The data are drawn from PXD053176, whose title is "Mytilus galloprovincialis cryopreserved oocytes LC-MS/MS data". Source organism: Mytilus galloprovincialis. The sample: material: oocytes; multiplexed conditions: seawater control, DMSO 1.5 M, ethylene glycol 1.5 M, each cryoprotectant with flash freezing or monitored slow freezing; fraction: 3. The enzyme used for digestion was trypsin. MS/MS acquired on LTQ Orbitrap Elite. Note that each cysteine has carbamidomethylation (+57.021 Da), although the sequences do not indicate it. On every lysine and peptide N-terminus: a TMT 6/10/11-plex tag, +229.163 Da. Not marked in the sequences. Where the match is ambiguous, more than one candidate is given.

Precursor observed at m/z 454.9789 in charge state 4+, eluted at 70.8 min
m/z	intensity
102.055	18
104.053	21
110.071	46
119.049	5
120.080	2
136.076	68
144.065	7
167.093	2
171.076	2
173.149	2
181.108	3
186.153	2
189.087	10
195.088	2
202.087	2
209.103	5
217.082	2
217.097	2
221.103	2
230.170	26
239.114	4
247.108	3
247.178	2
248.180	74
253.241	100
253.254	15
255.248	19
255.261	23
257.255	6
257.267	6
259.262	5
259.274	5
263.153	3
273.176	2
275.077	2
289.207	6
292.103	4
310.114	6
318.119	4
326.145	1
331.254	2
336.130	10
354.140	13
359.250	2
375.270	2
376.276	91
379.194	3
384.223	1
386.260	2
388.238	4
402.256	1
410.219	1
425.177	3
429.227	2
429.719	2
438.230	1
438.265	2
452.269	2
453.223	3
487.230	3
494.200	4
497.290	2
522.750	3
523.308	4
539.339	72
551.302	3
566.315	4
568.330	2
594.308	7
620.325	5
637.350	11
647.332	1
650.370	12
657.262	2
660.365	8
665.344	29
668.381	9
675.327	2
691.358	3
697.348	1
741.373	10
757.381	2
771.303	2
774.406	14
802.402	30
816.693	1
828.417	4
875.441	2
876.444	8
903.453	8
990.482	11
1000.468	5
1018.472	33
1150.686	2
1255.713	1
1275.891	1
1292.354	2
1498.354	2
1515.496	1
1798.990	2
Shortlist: {"DTHASYNMEYK": "98%"}
Precursor error: -0.1 ppm
Explained intensity: 43%
Protein: Vitellogenin domain-containing protein (MGAL_10B034052, A0A8B6EE10)
Residues: 590-600
Protein's organism: Mytilus galloprovincialis
Precursor neutral mass: 1815.886 Da
Order taken from the database: D1-S5, Y6-N7
Assignments: 376.28 y(1), 539.34 y(2), 136.08 immonium Y, 110.07 immonium H, 1018.47 b(7), 230.17 whole tag, 104.05 immonium M, 102.06 immonium E, 650.37 y(3)-H2O, 990.48 a(7), 741.37 b(5), 668.38 y(3), 1000.47 b(7)-H2O, 359.25 y(1)-NH3